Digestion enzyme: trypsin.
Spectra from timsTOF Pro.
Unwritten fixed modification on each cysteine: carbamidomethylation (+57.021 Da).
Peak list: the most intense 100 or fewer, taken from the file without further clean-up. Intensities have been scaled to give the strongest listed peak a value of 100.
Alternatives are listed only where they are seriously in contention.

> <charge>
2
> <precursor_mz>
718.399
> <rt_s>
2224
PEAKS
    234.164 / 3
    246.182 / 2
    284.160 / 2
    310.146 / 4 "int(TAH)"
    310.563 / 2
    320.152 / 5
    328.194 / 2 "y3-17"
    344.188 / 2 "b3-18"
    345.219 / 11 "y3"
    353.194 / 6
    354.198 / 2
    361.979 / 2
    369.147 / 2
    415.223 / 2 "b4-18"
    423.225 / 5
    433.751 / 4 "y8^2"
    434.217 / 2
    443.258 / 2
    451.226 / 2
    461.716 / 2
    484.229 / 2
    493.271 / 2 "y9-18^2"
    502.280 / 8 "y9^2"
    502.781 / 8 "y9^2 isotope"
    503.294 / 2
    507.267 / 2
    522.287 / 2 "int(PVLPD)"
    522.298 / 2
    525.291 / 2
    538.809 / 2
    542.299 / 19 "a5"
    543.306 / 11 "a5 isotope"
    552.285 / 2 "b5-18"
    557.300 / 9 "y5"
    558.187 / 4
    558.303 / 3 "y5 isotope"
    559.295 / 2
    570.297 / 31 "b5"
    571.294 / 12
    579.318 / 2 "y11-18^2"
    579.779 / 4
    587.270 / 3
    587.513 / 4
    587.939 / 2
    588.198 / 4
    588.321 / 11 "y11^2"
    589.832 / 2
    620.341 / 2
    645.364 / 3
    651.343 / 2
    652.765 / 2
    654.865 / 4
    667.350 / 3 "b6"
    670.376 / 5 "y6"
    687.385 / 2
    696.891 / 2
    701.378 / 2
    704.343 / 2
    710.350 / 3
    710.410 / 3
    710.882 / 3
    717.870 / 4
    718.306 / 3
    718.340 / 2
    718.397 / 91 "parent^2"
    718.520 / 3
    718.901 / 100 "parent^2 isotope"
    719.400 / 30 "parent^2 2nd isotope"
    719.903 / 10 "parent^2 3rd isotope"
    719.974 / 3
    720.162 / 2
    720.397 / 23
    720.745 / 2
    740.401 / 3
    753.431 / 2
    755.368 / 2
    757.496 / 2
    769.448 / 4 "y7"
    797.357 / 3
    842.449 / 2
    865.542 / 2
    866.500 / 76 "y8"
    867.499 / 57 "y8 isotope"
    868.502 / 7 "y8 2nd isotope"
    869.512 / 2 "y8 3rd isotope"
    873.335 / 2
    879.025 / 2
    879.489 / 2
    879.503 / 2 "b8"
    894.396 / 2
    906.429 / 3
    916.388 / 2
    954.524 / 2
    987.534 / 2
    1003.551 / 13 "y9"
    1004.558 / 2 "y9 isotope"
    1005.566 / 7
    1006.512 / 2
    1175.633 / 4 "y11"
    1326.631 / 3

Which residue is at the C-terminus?
R, that is, arginine.

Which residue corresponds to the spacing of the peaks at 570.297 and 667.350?
Gap: 97.053 | Match: proline (P) | Residue mass: 97.053

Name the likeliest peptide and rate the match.
FLTAHPVLPDVAR
Estimated confidence: 0.99

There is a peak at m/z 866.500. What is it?
m/z 866.500 represents y8, namely the last 8 residues (PVLPDVAR), charge 1+.

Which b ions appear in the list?
b5, b6 and b8.